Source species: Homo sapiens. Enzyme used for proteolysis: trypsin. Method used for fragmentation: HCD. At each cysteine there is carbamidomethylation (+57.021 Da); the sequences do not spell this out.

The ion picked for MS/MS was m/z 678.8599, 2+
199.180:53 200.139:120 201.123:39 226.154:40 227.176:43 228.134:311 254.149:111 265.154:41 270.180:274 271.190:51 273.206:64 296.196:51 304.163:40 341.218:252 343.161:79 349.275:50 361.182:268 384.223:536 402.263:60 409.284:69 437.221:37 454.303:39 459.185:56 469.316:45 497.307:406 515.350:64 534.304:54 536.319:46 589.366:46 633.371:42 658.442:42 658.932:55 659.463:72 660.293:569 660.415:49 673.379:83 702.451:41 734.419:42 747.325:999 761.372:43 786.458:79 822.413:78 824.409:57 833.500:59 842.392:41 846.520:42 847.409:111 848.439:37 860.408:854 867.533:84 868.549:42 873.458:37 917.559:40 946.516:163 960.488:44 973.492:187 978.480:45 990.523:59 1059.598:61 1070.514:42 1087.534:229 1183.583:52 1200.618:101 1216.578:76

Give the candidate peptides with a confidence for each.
{"(carb)-ILNLLSPSDGER": "high, 99%"}

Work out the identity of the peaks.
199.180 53 internal LL-CO
200.139 120 internal LN-CO
201.123 39 internal LS
226.154 40 none
227.176 43 internal LL
228.134 311 internal LN
254.149 111 none
265.154 41 none
270.180 274 b2
271.190 51 none
273.206 64 none
296.196 51 none
304.163 40 y2
341.218 252 internal LNL
343.161 79 none
349.275 50 none
361.182 268 y3
384.223 536 b3
402.263 60 none
409.284 69 none
437.221 37 none
454.303 39 internal LNLL
459.185 56 y4-NH3
469.316 45 none
497.307 406 b4
515.350 64 none
534.304 54 none
536.319 46 none
589.366 46 none
633.371 42 none
658.442 42 none
658.932 55 none
659.463 72 none
660.293 569 y6
660.415 49 none
673.379 83 none
702.451 41 none
734.419 42 none
747.325 999 y7
761.372 43 none
786.458 79 none
822.413 78 none
824.409 57 none
833.500 59 none
842.392 41 y8-H2O
846.520 42 none
847.409 111 none
848.439 37 none
860.408 854 y8
867.533 84 none
868.549 42 none
873.458 37 none
917.559 40 none
946.516 163 none
960.488 44 none
973.492 187 y9
978.480 45 none
990.523 59 none
1059.598 61 none
1070.514 42 y10-NH3
1087.534 229 y10
1183.583 52 y11-NH3
1200.618 101 y11
1216.578 76 none